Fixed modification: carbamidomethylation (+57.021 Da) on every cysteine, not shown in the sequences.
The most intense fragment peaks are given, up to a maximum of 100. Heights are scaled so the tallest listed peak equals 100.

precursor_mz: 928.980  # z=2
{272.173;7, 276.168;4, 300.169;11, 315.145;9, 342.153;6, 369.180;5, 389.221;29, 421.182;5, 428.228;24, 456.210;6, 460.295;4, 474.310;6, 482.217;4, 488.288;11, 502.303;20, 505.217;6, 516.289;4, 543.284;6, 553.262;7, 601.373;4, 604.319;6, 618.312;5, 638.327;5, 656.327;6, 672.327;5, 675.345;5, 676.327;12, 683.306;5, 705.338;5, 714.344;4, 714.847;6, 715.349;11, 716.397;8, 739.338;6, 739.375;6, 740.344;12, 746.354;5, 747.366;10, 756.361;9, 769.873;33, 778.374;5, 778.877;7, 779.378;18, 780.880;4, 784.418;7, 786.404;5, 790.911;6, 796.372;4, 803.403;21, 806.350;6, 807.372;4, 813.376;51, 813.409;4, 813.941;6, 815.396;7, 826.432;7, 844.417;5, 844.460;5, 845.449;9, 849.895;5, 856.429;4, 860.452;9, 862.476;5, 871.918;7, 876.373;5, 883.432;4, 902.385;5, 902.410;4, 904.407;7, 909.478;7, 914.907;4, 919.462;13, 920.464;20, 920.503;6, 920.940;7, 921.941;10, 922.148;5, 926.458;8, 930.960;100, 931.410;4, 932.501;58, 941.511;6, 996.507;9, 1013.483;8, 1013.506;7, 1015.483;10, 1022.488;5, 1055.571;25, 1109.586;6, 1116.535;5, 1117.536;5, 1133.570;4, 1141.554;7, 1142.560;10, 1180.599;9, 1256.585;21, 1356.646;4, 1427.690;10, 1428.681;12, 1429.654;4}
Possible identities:
#1 IFQIVDQSLPYDQYK, confident, 99%
Chemical formula: C87H129N19O26
Theoretical neutral mass: 1855.9356 Da
Intensity explained: 20%
Bonds covered: 8 of 14
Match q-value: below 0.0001
Observed mass: 1855.945 Da
Order not fixed by the main ion series: I1-Q3, P10-Y11, D12-K15
Fragment ions: 553.262 is y4, 813.376 is y6, 926.458 is y7, 1013.483 is y8, 1141.554 is y9, 1256.585 is y10, 389.221 is b3, 502.303 is b4, 601.373 is b5, 716.397 is b6, 844.460 is b7, 826.432 is b7-H2O, 474.310 is a4, 920.464 is p-NH3++

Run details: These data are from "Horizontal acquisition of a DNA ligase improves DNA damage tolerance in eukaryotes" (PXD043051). Organism of origin: Adineta vaga. Sample conditions: material: whole animal soluble protein extract. Digestion was done with trypsin. Instrument | timsTOF Pro.